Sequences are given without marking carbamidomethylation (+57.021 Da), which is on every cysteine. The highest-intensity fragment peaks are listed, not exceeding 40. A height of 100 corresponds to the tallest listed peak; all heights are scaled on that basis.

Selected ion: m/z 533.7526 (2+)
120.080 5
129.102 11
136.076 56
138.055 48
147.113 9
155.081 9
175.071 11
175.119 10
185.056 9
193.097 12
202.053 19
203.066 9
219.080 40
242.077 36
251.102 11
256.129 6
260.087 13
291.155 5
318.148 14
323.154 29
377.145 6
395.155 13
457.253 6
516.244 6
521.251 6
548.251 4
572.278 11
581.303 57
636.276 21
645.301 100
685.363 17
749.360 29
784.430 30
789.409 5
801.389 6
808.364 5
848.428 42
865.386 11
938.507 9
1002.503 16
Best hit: AM(ox)VLDM(ox)QAR - 0.99
Mods: oxidation on M2 and oxidation on M6
Molecular formula: C42H75N13O15S2
Explained intensity: 31%
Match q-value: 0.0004
Residues whose order the peaks leave open: A1-M2, M6-A8
Ions assigned: 155.081 b2-64, 175.119 y1, 219.080 b2, 318.148 b3, 457.253 y4-64, 521.251 y4, 572.278 y5-64, 636.276 y5, 685.363 y6-64, 749.360 y6, 784.430 y7-64, 848.428 y7

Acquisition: The sample originates from Nicotiana benthamiana. Recorded for this sample: material: leaf nuclear fractions and isolated Cajal bodies; extract: fluorescence-activated sorted nuclei and particles, crosslink reversed; method: label-free, Orbitrap Exploris 480, top20 HCD; pooled peak list. The proteins had been digested by trypsin. Where isotope peaks gave a fragment's charge, it was converted to its singly charged m/z.